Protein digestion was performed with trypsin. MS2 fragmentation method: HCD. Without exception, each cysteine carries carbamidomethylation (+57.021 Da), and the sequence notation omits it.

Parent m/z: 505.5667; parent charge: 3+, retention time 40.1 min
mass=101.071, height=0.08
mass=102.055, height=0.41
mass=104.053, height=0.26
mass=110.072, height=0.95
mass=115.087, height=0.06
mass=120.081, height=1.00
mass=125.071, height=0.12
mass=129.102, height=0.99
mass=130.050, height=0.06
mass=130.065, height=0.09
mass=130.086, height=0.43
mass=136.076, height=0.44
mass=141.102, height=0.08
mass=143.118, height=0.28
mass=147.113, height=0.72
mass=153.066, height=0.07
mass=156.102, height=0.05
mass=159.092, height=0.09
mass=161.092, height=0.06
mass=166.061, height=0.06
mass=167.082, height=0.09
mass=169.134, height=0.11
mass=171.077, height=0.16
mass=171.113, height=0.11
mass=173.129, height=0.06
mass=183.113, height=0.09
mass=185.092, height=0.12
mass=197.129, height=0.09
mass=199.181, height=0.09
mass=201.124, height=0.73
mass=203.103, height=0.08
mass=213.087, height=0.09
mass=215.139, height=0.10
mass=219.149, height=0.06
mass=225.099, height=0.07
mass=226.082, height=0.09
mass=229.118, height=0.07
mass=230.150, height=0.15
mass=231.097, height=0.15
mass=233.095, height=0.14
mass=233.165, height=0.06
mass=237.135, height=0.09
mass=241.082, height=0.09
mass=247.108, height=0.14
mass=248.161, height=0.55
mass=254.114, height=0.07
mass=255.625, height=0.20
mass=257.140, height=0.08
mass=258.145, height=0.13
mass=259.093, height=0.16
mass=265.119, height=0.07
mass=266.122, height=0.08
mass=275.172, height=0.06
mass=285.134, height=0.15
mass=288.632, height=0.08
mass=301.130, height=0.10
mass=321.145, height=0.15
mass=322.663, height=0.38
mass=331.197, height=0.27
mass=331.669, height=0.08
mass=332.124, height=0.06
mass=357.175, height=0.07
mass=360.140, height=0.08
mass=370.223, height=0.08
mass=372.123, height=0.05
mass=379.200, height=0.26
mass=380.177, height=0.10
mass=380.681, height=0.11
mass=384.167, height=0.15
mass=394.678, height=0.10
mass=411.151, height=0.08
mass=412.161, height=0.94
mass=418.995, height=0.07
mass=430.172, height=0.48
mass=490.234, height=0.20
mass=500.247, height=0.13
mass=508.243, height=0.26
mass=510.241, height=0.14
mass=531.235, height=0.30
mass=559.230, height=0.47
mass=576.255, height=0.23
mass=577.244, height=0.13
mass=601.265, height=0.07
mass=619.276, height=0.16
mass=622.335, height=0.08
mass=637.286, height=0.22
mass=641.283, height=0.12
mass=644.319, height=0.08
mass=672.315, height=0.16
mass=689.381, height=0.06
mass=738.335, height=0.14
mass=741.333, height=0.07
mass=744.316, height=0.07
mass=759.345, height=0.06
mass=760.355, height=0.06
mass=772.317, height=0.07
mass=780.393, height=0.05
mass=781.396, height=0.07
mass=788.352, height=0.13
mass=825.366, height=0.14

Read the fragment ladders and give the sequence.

A precursor at m/z 505.5667 with charge 3+ means a neutral mass of 1513.678 Da.

y series, reading in from the C-terminus, initial value water plus a proton (19.018):
y1 147.113: +128.095 = K
y2 248.161: +101.048 = T
y3 379.200: +131.039 = M
y4 508.243: +129.043 = E
y5 637.286: +129.043 = E
y6 738.335: +101.049 = T
y7 825.366: +87.031 = S
Intact peptide (MH+) less the final y ion: 689.32 = residues not identified by this step

b ladder (N-terminus first), start = proton (1.007):
b 430.172: +429.165 = residues not identified by this step
b 577.244: +147.072 = F

From b 577.244, y 825.366 and the neutral mass: 113.08 = L/I

Reading, N- to C-terminus: [429.165]FLSTEEMTK (unresolved stretches are given as masses). Leu and Ile weigh the same, so both are written L.

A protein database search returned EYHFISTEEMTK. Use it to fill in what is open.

The gap of 429.165 is EYH, calculated 429.165.
Calculated mass 1513.676 Da; observed 1513.678 Da.

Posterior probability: 0.99
Fragment annotation:
102.055	a1
104.053	immonium M
110.072	immonium H
120.081	immonium F
129.102	y1-H2O
130.086	y1-NH3
136.076	immonium Y
147.113	y1
173.129	internal IS-CO
183.113	internal IS-H2O
201.124	internal IS
203.103	internal TE-CO
213.087	internal TE-H2O
230.150	y2-H2O
231.097	internal TE
233.095	internal MT
241.082	internal EE-H2O
248.161	y2
257.140	internal HF-CO
259.093	internal EE
265.119	a2
285.134	internal HF
301.130	internal YH
360.140	internal TEE
379.200	y3
380.177	b6-H2O²⁺
412.161	b3-H2O
430.172	b3
490.234	y4-H2O
508.243	y4
559.230	b4-H2O
577.244	b4
619.276	y5-H2O
637.286	y5
672.315	b5-H2O
738.335	y6
759.345	b6-H2O
825.366	y7